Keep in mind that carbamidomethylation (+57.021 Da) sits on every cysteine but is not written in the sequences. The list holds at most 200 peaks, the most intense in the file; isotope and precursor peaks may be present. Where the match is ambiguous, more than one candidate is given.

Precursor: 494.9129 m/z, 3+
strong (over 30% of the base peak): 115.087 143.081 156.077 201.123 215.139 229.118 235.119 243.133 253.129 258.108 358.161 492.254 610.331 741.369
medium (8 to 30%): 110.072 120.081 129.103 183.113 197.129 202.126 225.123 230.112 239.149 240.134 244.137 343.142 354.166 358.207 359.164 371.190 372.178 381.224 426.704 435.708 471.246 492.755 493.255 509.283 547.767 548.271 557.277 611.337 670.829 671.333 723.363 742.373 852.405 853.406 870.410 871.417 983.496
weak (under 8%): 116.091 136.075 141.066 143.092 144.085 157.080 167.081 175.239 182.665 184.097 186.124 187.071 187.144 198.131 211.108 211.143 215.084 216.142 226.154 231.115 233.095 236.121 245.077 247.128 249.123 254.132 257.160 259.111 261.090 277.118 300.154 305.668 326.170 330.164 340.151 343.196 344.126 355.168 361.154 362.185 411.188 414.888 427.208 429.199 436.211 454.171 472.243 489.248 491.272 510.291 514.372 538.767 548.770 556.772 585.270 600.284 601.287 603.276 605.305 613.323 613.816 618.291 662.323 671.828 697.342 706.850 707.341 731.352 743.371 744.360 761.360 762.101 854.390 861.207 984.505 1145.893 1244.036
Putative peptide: AADLQ[+0.9840]LEMTQKPH (0.99)
PTMs: deamidation on Q5 | Chemical formula: C63H103N17O22S | Intensity explained: 84% | Bond coverage: 11 of 12 | Source protein: Branched-chain-amino-acid aminotransferase, mitochondrial (BCAT2, O15382) | Residues: 34-46
Peak annotations:
imm. H 110.072
a2 115.087
a2 isotope 116.091
b2 143.081
b2 isotope 144.085
y1 156.077
y1 isotope 157.080
int AD 187.071
int DL-CO 201.123
int DL-CO isotope 202.126
int MT-H2O 215.084
int LQ[+0.9840]-CO 215.139
int LQ[+0.9840]-CO isotope 216.142
int KP 226.154
int DL 229.118
a3 230.112
a3 isotope 231.115
int MT 233.095
y2-H2O 235.119
y2-H2O isotope 236.121
int LQ[+0.9840] 243.133
int LQ[+0.9840] isotope 244.137
y2 253.129
y2 isotope 254.132
int QK 257.160
b3 258.108
b3 isotope 259.111
int EM 261.090
int ADL 300.154
y5++ 305.668
int MTQ-H2O 343.142
a4 343.196
int Q[+0.9840]LE-H2O 354.166
int Q[+0.9840]LE-H2O isotope 355.168
int DLQ[+0.9840] 358.161
int TQK 358.207
int DLQ[+0.9840] isotope 359.164
int MTQ 361.154
y6-H2O++ 362.185
b4 371.190
int Q[+0.9840]LE 372.178
y3 381.224
y7-H2O++ 426.704
y7-H2O++ isotope 427.208
int ADLQ[+0.9840] 429.199
y7++ 435.708
y7++ isotope 436.211
int DLQ[+0.9840]L 471.246
int MTQK 489.248
y4-H2O 491.272
y8++ 492.254
y8++ isotope 492.755
y8++ 2nd isotope 493.255
y4 509.283
y4 isotope 510.291
y9-H2O++ 547.767
y9-H2O++ isotope 548.271
y9-H2O++ 2nd isotope 548.770
y9++ 556.772
y5 610.331
y5 isotope 611.337
b6 613.323
y11++ 670.829
y11++ isotope 671.333
y12-H2O++ 697.342
y6-H2O 723.363
y6 741.369
y6 isotope 742.373
y6 2nd isotope 743.371
y7-H2O 852.405
y7-H2O isotope 853.406
y7 870.410
y7 isotope 871.417
y8 983.496
y8 isotope 984.505

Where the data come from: This sample is of Homo sapiens origin. The spectra were recorded with HCD fragmentation.